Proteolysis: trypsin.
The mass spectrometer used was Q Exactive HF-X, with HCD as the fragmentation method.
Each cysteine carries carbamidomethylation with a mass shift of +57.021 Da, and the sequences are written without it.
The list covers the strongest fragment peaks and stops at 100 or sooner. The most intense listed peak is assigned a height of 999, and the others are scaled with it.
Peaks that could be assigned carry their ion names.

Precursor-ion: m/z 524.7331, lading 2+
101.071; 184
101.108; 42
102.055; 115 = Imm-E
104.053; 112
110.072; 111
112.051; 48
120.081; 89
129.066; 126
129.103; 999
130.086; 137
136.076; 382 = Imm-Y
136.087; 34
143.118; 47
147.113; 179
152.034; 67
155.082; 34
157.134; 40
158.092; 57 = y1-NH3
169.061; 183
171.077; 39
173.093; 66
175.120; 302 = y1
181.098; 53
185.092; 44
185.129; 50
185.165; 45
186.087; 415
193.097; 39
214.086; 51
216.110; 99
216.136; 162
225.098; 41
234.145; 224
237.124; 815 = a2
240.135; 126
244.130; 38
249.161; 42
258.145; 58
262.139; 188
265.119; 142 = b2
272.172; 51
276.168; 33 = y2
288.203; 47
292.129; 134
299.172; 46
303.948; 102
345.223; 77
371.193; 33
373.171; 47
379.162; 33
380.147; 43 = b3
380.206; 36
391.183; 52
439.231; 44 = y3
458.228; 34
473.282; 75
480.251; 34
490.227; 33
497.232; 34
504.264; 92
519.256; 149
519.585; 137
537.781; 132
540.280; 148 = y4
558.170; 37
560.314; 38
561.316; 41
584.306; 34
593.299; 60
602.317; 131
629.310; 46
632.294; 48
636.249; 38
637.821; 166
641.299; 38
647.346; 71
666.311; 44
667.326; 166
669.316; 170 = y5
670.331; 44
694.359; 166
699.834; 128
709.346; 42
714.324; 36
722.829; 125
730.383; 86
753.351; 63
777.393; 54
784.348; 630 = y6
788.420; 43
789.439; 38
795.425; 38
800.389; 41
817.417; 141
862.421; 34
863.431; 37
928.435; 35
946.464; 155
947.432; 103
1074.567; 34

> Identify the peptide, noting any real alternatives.
TYDETYTR
Confidence in the match: 0.99
Probably mixed in: GQLAEKESQEQGLR (3+), giving b2 186.087, y2 288.203, b3 299.172, y3 345.223, y4 473.282, y6 730.383, y7 817.417, y8 946.464